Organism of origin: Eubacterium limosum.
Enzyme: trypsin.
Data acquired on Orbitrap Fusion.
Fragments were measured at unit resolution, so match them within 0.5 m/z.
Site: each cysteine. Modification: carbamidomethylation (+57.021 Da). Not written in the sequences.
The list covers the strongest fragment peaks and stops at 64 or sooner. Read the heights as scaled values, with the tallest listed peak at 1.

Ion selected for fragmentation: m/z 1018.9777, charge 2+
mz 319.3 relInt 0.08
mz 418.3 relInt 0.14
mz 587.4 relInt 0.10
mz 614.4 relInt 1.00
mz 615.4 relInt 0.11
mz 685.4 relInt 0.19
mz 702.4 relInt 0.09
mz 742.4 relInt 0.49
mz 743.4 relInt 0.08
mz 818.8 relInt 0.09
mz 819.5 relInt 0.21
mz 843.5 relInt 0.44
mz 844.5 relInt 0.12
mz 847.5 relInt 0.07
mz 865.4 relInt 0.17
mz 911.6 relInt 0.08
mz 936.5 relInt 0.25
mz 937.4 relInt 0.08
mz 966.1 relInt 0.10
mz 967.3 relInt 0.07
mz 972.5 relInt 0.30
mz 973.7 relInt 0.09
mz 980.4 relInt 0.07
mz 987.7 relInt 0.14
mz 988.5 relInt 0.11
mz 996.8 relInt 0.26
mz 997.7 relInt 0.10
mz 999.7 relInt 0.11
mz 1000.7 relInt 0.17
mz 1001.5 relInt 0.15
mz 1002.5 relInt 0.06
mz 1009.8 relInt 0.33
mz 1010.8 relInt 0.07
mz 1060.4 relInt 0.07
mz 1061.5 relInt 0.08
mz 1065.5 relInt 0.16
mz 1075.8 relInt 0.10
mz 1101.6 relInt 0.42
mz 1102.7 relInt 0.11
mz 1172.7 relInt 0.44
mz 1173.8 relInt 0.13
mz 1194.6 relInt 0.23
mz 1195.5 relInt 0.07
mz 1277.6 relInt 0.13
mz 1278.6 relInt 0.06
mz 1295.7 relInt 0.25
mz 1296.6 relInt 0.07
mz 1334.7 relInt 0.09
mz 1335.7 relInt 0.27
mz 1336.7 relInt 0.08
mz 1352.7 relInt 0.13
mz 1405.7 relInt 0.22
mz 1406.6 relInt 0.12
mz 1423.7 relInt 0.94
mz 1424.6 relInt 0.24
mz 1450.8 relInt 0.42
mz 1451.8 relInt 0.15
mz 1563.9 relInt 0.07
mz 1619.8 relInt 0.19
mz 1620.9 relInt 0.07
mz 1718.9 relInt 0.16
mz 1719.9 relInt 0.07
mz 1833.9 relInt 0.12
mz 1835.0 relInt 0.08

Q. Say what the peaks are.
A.
- y6+, 614.4
- b13+, 1423.7
- y8+, 742.4
- y9+, 843.5
- y12+, 1172.7
- y14+, 1450.8
- y11+, 1101.6
- prec-H2O++, 1009.8
- y10+, 972.5
- y13+, 1335.7
- b11+, 1295.7
- b8+, 936.5
- b13+ M+1, 1424.6
- b10+, 1194.6
- b13-H2O+, 1405.7
- b15+, 1619.8
- y7+, 685.4
- b7+, 865.4
- b16+, 1718.9
- b9+, 1065.5
- y14+ M+1, 1451.8
- y4+, 418.3
- b12+, 1352.7
- y12+ M+1, 1173.8
- b11-H2O+, 1277.6
- y9+ M+1, 844.5
- b17+, 1833.9
- y11+ M+1, 1102.7
- y6+ M+1, 615.4
- b5+, 587.4
- b6+, 702.4
- y10+ M+1, 973.7
- b12-H2O+, 1334.7
- y8+ M+1, 743.4
- y3+, 319.3
- b8+ M+1, 937.4
- b17+ M+1, 1835.0
- y13+ M+1, 1336.7
- b10+ M+1, 1195.5
- b11+ M+1, 1296.6
- b7-H2O+, 847.5
- y15+, 1563.9
- b16+ M+1, 1719.9
- b15+ M+1, 1620.9

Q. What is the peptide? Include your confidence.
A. VMDQIDYAEETGAPVVDGK (99%)

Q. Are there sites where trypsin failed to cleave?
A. There are none.

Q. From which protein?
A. Aldehyde dehydrogenase EutE (PTZ04_17040, A0ABT5UVU4), residues 15 to 33; number of other genes with the same peptide: 2.